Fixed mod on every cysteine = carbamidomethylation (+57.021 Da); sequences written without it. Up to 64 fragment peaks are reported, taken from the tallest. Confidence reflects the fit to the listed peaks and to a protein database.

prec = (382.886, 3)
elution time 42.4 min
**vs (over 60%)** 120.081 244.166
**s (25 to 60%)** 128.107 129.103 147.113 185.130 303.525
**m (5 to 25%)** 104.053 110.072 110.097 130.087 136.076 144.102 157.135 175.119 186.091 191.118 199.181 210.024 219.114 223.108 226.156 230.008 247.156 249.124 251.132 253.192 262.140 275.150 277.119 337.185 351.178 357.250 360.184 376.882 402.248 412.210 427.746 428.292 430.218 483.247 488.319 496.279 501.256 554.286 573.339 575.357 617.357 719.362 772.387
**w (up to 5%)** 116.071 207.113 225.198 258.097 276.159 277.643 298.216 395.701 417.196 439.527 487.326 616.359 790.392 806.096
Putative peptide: (ac)-LHHAAFALPK
Chance of being right: 0.80
Lower-ranked matches: another sequence or form (0.20)
Precursor neutral mass: 1145.636 Da
Peak annotations:
- y1, 147.113
- y2, 244.166
- y3, 357.250
- y4, 428.292
- y5, 575.357
- y8++, 427.746
- y9++, 496.279
- b3, 430.218
- b4, 501.256
- b4++, 251.132
- b6, 719.362
- b6++, 360.184
- b7, 790.392
- b7++, 395.701
- y1-H2O, 129.103
- y1-NH3, 130.087
- y2-H2O, 226.156
- b2-H2O, 275.150
- b3-H2O, 412.210
- b4-H2O, 483.247
- b5-H2O, 554.286
- b5-H2O++, 277.643
- b6-H2O++, 351.178
- b7-H2O, 772.387
- a1, 128.107
- precursor-H2O+++, 376.882
- internal AL-CO, 157.135
- internal AL, 185.130
- internal AF-CO, 191.118
- internal AF, 219.114
- internal HHAA, 417.196
- Imm-H, 110.072
- Imm-F, 120.081

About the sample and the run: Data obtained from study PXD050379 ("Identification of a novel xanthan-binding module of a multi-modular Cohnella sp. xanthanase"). Sample species: Cohnella sp. Conditions of this sample: strain: 56 VKM B-36720; genome: JAZDQE000000000; material: culture supernatant (secretome); extract: in-gel tryptic digest. Digestion: trypsin. Instrument used: Q Exactive HF. Fragmentation used: HCD.